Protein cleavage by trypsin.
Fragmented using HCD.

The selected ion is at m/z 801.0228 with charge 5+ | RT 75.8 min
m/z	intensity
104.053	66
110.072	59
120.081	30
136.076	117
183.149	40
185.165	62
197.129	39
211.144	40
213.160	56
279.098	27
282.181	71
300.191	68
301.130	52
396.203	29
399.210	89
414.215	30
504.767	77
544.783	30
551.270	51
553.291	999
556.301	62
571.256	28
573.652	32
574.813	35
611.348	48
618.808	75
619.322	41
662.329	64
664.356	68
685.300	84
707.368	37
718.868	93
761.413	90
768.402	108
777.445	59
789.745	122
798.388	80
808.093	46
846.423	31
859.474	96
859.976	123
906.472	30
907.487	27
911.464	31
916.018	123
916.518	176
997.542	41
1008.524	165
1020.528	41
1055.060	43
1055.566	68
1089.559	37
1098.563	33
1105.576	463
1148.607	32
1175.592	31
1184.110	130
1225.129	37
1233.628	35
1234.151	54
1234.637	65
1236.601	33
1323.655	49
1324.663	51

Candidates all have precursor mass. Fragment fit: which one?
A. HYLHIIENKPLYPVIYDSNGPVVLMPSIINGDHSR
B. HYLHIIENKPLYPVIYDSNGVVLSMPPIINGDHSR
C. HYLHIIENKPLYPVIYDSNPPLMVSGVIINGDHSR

Answer: B (HYLHIIENKPLYPVIYDSNGVVLSMPPIINGDHSR). b and y ions matched: 22 for A, 33 for B and 20 for C.

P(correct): 0.99
Peak identities:
mz,ion
104.053,imm(M)
110.072,imm(H)
136.076,imm(Y)
183.149,PL-28 internal
185.165,VI-28 internal
197.129,PV internal
211.144,PL internal
213.160,VI internal
279.098,YD internal
282.181,VLS-18 internal
300.191,VLS internal
301.130,b2
396.203,b3-18
399.210,y3
414.215,b3
504.767,y9^2
544.783,y10-17^2
551.270,b4
553.291,y10^2
571.256,y5
574.813,b9^2
618.808,y11^2
662.329,y12^2
664.356,b5
685.300,y6
718.868,y13^2
761.413,b12^2
768.402,y14^2
777.445,b6
789.745,b20^3
798.388,y7
859.474,b14^2
859.976,b14^2 iso1
906.472,b7
907.487,b15-17^2
911.464,y8
916.018,b15^2
916.518,b15^2 iso1
997.542,b16^2
1008.524,y9
1020.528,b8
1055.060,b17^2
1055.566,b17^2 iso1
1089.559,b18-18^2
1098.563,b18^2
1105.576,y10
1148.607,b9
1175.592,b20-17^2
1184.110,b20^2
1225.129,b21-17^2
1233.628,b21^2
1236.601,y11
1323.655,y12
1324.663,y12 iso1